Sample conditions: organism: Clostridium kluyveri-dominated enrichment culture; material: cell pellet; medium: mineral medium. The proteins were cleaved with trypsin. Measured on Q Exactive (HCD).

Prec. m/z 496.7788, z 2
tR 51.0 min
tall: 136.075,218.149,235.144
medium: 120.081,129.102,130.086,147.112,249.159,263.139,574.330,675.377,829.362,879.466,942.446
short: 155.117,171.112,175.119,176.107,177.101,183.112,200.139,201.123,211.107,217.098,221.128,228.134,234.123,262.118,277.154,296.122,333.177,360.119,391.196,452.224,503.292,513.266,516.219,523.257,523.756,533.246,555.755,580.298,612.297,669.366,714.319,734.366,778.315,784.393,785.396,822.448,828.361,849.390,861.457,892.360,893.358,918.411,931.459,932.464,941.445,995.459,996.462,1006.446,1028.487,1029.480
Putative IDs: {"IGFTASQIR": "high, 90%"}
Modifications: none
Explained intensity: 15%
Backbone bonds with an ion: 6 of 8
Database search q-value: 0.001
Measured neutral mass: 991.543 Da
Order taken from the database: S6-I8
Marked peaks: F immonium = 120.081; y8 = 879.466; y6 = 675.377; y5 = 574.330; y4 = 503.292; y7 = 822.448; y1 = 175.119; b2 = 171.112; y8-H2O = 861.457